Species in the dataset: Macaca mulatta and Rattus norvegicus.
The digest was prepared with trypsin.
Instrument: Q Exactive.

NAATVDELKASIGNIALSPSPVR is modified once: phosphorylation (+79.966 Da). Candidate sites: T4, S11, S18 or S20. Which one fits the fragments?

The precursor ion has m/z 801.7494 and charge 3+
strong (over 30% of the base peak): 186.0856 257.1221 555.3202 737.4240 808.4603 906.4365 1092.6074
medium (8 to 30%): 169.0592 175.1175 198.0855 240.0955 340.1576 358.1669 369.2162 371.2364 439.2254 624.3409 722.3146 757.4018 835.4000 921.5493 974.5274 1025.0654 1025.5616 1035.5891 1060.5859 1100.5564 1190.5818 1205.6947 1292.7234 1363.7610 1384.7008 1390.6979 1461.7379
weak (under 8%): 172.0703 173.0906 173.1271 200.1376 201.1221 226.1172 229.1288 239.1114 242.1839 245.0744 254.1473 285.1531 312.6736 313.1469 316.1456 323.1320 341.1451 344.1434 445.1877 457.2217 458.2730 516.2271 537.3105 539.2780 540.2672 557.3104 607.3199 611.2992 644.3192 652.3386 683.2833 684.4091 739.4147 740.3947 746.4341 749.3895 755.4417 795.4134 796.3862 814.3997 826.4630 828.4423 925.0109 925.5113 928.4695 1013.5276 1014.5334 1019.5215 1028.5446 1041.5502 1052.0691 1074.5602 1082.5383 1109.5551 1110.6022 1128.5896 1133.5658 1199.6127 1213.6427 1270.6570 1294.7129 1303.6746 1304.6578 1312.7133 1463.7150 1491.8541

The ion evidence from y4 at 458.2730 and y5 at 555.3202 matches a modified S18 and not a modification on S20. Checked against y6 at 722.3146, y8 at 906.4365 and y11 at 1190.5818: S18 fits, no fit for S11. Compatible with b4 at 358.1669, y6 at 722.3146 and y8 at 906.4365: S18. Not compatible: T4. The site is S18, that is, NAATVDELKASIGNIALS(ph)PSPVR.

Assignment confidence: very high
Marked peaks:
- 555.3202: y5
- 808.4603: y8-H3PO4
- 186.0856: b2
- 737.4240: y7-H3PO4
- 906.4365: y8
- 257.1221: b3
- 1092.6074: y11-H3PO4
- 624.3409: y6-H3PO4
- 340.1576: b4-H2O
- 1363.7610: y14-H3PO4
- 371.2364: y3
- 722.3146: y6
- 1292.7234: y13-H3PO4
- 358.1669: b4
- 1190.5818: y11
- 439.2254: b5-H2O
- 1025.5616: y20-H3PO4++ isotope
- 835.4000: y7
- 240.0955: b3-NH3
- 921.5493: y9-H3PO4
- 175.1175: y1
- 1461.7379: y14
- 1025.0654: y20-H3PO4++
- 1035.5891: y10-H3PO4
- 1060.5859: y21-H3PO4++
- 1100.5564: b11
- 1384.7008: b14
- 974.5274: y19-H3PO4++
- 1390.6979: y13
- 169.0592: b2-NH3
- 1205.6947: y12-H3PO4
- 369.2162: y7-H3PO4++
- 1491.8541: y15-H3PO4
- 245.0744: int DE
- 312.6736: y6-H3PO4++
- 1082.5383: b11-H2O
- 285.1531: int IGN
- 344.1434: int VDE
- 173.1271: int TV-CO
- 925.5113: y18-H3PO4++ isotope
- 1133.5658: y10
- 239.1114: b3-H2O
- 458.2730: y4
- 796.3862: b8-H2O
- 173.0906: int AT
- 229.1288: a3
- 1014.5334: y19-H2O++
- 1019.5215: y9
- 746.4341: y15-H3PO4++
- 445.1877: int TVDE
- 652.3386: y12++
- 814.3997: b8
- 1013.5276: b10
- 925.0109: y18-H3PO4++
- 537.3105: y5-H2O
- 1303.6746: y12
- 795.4134: y15++
- 201.1221: int TV
- 341.1451: b4-NH3
- 200.1376: int KA
- 242.1839: int LK
- 316.1456: int TVD
- 1270.6570: b13
- 607.3199: b12++
- 740.3947: b15-H2O++
- 1109.5551: y21++
- 749.3895: b15++
- 1213.6427: b12
- 683.2833: b7-H2O
- 172.0703: int GN